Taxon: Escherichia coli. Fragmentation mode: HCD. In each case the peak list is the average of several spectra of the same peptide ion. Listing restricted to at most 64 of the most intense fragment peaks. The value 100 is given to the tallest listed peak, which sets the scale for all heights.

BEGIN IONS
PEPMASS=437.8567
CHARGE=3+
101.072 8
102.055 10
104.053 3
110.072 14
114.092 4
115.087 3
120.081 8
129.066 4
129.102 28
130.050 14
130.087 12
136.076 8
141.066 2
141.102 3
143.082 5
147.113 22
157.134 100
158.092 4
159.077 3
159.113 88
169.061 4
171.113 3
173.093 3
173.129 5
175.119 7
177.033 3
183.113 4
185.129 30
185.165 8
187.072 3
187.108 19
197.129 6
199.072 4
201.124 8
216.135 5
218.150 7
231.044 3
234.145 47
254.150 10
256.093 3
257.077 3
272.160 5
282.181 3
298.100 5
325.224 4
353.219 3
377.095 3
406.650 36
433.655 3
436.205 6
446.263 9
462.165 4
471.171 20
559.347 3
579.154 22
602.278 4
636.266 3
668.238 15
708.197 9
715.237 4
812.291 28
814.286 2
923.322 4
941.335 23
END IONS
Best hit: ALSVPC(gsh)SDSK
P(correct): 99%
Formula: C51H86N14O22S2; Theoretical neutral mass: 1310.5483 Da; Explained intensity: 44%; Bond coverage: 6 of 9; Protein match: Chaperonin GroEL (groEL, P0A6F5); Residues: 133-142; Organism: Escherichia coli; Stretches of unproven order: A1-L2, P5-C6, S7-D8
Peak annotations:
y1+: 147.113
y2+: 234.145
y4+: 436.205
y6+: 941.335
y6++: 471.171
b2+: 185.129
b3+: 272.160
y1-H2O+: 129.102
y1-NH3+: 130.087
y2-H2O+: 216.135
y6-H2O+: 923.322
y6-H2O++: 462.165
b3-H2O+: 254.150
b4-H2O+: 353.219
a2+: 157.134
internal PC(gsh)SD: 708.197